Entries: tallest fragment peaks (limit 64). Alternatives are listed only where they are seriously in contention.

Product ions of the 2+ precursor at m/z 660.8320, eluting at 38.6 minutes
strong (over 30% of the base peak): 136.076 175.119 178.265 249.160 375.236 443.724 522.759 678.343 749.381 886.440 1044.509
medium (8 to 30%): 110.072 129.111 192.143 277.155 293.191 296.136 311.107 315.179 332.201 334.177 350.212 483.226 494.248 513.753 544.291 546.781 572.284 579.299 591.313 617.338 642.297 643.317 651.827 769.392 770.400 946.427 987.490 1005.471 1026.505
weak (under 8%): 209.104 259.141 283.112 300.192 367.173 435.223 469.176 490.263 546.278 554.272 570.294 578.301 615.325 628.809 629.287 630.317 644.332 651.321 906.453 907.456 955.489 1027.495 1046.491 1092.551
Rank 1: YIGTHASTDVTR
Match confidence: 0.99
Calculated mass: 1319.6470 Da
Precursor error: +1.9 ppm
Bond coverage: 10 of 11
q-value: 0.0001
Source protein: Putative ribose/galactose/methyl galactoside import ATP-binding protein 2 (RHE_CH03989, Q2K353)
Protein positions: 238-249
Species: Rhizobium etli
Precursor neutral mass: 1319.649 Da
Labelled peaks:
110.072	imm(H)
136.076	imm(Y)
175.119	y1
209.104	int(HA)
249.160	a2
277.155	b2
296.136	int(GTH)
334.177	b3
367.173	int(GTHA)
375.236	y3
435.223	b4
443.724	y8^2
490.263	y4
494.248	y9^2
513.753	y10-18^2
522.759	y10^2
544.291	a5
554.272	b5-18
570.294	y11-18^2
572.284	b5
579.299	y11^2
591.313	y5
615.325	a6
643.317	b6
651.827	precursor-18^2
678.343	y6
749.381	y7
886.440	y8
946.427	b9
987.490	y9
1026.505	y10-18
1027.495	b10-18
1044.509	y10

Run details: In terms of species, the sample is from Rhizobium etli CFN 42. Recorded for this sample: strain: CFN42; material: free-living cells; setting: free-living culture; time: 6 h growth; medium: minimal medium with ammonium chloride and succinate. Enzyme used for proteolysis: trypsin. MS/MS on LTQ, fragmentation by HCD.